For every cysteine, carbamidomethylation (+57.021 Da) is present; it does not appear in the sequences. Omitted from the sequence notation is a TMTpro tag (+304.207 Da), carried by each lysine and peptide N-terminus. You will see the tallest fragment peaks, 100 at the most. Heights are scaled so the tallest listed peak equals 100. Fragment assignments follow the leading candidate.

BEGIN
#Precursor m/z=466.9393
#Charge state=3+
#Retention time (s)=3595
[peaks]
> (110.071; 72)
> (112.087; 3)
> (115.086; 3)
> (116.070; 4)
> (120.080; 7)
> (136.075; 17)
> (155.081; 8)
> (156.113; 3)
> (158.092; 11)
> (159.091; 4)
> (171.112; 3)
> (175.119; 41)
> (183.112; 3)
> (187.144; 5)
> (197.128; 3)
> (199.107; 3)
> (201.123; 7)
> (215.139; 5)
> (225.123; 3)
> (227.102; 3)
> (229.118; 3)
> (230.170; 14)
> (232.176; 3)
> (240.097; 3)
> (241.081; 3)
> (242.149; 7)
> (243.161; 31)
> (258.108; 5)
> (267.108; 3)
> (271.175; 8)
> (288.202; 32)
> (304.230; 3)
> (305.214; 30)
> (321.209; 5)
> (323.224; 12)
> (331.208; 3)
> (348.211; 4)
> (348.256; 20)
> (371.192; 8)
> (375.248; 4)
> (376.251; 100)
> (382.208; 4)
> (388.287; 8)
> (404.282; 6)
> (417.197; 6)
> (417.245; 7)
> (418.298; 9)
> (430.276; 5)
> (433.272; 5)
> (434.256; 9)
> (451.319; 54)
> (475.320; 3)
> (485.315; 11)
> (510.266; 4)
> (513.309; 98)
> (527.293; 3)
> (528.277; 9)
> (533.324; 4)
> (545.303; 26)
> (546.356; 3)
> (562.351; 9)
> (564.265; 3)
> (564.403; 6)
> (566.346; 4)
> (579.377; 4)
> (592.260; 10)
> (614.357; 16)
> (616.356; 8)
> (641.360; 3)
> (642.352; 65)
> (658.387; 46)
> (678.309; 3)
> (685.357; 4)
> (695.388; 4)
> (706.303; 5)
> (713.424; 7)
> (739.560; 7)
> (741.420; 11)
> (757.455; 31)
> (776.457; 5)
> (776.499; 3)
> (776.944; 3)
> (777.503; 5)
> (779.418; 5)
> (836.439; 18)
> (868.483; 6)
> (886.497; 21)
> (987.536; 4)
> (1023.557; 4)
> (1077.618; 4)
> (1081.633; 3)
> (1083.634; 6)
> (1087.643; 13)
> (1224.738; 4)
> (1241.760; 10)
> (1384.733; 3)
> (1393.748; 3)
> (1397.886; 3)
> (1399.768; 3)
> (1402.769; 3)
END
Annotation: {"175.119": "y1 +R", "288.202": "y2 +L", "417.245": "y3 +E", "545.303": "y4 +Q", "658.387": "y5 +L", "757.455": "y6 +V", "886.497": "y7 +E", "1023.557": "y8 +H", "376.251": "b1 +A", "513.309": "b2 +H", "642.352": "b3 +E", "741.420": "b4 +V", "158.092": "y1-17", "271.175": "y2-17", "527.293": "y4-18", "528.277": "y4-17", "641.360": "y5-17", "868.483": "y7-18", "348.256": "a1", "485.315": "a2", "614.357": "a3", "713.424": "a4", "201.123": "EV-28 internal", "229.118": "EV internal", "240.097": "QE-18 internal", "242.149": "LQ internal", "258.108": "QE internal", "267.108": "HE internal", "371.192": "LQE internal", "110.071": "imm. H", "112.087": "imm. R-17", "305.214": "cleaved tag"}
Peptide matches:
- AHEVLQELR 99%
Chemical formula: C55[13C]7H104N16[15N]2O18 | Precursor mass error: +0.7 ppm | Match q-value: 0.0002 | Protein match: F-box only protein 28 (Fbxo28, Q8BIG4) | Observed mass: 1397.796 Da

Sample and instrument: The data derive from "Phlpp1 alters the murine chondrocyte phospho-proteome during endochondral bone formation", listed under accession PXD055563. Sampled organism(s): Mus musculus. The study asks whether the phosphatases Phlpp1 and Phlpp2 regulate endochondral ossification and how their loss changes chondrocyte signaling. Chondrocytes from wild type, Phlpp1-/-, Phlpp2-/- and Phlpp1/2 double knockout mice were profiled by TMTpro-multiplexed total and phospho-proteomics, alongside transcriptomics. Conditions of this sample: material: chondrocytes; extract: total protein (unenriched); fraction: 10. Digest: trypsin. Data acquired on Orbitrap Fusion Lumos.